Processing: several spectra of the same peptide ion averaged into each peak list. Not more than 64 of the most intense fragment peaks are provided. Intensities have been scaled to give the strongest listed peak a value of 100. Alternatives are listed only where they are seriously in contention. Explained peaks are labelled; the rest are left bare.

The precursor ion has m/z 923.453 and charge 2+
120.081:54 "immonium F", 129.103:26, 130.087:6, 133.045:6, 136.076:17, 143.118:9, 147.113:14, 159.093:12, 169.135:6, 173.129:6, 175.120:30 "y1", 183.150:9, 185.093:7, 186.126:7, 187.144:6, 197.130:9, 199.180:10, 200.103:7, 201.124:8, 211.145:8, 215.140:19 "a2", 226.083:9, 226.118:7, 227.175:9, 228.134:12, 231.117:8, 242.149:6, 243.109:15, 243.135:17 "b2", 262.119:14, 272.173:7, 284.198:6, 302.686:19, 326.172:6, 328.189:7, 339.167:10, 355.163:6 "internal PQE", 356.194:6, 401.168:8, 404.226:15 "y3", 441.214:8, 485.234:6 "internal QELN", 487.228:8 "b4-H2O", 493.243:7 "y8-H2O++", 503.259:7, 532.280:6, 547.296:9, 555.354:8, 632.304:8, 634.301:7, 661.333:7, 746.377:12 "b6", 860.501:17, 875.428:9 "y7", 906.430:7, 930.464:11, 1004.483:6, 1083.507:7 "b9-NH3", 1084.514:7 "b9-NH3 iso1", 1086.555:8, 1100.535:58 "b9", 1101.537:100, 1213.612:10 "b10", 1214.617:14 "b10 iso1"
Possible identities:
  ELFN(+0.98)QLPQELNDTQR, 75%
  ELFNQLPQELN(+0.98)DTQR, 15%
  ELFNQLPQ(+0.98)ELNDTQR, 10%

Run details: The sample analysed here came from Escherichia coli. The method of fragmentation was HCD.